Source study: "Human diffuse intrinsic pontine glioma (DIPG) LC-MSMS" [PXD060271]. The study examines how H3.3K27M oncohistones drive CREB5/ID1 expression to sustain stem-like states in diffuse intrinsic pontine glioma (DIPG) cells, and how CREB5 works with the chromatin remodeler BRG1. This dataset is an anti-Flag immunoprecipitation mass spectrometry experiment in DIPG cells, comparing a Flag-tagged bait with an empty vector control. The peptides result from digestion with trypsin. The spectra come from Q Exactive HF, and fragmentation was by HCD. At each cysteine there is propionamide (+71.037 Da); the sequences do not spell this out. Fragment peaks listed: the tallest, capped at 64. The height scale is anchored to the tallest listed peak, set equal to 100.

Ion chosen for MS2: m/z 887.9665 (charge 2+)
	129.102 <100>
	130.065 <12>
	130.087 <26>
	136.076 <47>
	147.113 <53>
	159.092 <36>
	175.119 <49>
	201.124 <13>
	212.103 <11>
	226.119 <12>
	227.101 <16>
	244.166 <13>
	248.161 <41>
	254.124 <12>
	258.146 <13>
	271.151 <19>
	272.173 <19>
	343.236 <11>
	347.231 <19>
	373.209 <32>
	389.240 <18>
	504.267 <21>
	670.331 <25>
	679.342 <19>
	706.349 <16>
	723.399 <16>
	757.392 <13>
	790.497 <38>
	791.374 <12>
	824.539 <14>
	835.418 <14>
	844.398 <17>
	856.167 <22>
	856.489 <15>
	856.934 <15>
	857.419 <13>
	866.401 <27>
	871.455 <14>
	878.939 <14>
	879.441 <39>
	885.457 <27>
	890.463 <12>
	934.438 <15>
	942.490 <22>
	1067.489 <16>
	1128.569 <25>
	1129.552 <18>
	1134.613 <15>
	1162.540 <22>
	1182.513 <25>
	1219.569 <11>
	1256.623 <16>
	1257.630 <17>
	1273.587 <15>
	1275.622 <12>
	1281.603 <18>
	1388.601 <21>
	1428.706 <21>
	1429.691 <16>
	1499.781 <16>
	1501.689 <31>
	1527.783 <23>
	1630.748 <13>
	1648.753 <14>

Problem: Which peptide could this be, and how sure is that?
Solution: NRPEFLQGWQTAVTK
ID confidence: 99%

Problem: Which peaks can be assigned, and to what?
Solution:
129.102 → y1-H2O
130.087 → y1-NH3
147.113 → y1
159.092 → imm(W)
248.161 → y2
254.124 → b2-NH3
271.151 → b2
347.231 → y3
373.209 → int(TAVT)
670.331 → b11-H2O++
679.342 → b11++
706.349 → b12-NH3++
757.392 → b6
879.441 → precursor-NH3++
885.457 → b7
890.463 → y8
942.490 → b8
1128.569 → b9
1256.623 → b10
1257.630 → b10 isotope
1428.706 → b12
1499.781 → a13
1527.783 → b13